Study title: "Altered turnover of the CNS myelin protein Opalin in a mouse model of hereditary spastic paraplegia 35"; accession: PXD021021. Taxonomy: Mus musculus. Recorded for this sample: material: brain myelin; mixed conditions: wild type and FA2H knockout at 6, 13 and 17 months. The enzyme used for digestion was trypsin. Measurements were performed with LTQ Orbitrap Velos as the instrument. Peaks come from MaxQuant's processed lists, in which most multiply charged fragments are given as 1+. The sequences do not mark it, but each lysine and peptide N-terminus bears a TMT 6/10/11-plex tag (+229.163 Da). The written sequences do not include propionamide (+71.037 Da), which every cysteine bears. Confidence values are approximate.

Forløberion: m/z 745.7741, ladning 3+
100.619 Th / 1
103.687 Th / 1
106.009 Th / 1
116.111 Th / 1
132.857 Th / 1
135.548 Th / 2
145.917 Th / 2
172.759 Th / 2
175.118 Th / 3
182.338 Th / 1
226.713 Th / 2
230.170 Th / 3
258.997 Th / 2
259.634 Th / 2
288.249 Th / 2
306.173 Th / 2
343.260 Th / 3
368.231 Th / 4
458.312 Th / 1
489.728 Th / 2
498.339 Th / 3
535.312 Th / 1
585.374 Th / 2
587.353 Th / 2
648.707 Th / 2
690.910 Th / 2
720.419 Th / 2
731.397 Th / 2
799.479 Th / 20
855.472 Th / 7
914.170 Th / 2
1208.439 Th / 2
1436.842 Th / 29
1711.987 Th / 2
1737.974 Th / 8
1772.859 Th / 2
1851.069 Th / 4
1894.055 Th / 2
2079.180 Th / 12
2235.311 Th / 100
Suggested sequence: LLEVDNRVVLPMELPIR - confident
Monoisotopic mass: 2234.3023 Da
Intensity explained: 77%
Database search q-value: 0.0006
Order not shown by the fragments: L2-E3, V4-D5, N6-R7, V8-L10, P11-E13, P15-I16
Peak assignments: y1 (175.118); y4 (498.339); y7 (855.472); y12 (1436.842); b1 (343.260); b3 (585.374); b5 (799.479); b7^2 (535.312); b13 (1737.974); b14 (1851.069); y3-NH3 (368.231); precursor (2235.311); tag ion (230.170)